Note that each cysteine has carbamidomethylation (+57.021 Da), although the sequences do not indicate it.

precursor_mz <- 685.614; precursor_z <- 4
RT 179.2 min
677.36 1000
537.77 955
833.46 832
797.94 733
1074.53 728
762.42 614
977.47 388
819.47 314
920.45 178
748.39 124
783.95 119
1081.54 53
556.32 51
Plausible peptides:
#1 DRLIRPGMSVIDLGAAPGGWSQVTSR | speculative
#2 DRIIRPGMSVIDLGAAPGGWSQVTSR | speculative
These differ only by I and L, which have the same mass.
Measured neutral mass: 2738.427 Da
Fragment annotation (first sequence):
537.77: y_10++
677.36: y_6
762.42: b_14++
797.94: b_15++
833.46: b_16++
920.45: y_8
977.47: y_9
1074.53: y_10

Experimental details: The biological material was derived from Pseudomonas putida KT2440. Experimental condition: strain: PaW85 (KT2440 isogenic); material: whole cells; genotype: wild type; medium: M9 glucose + casamino acids; time: mid-log phase. The peptides come from proteins digested with trypsin. The instrument used was LTQ Orbitrap XL.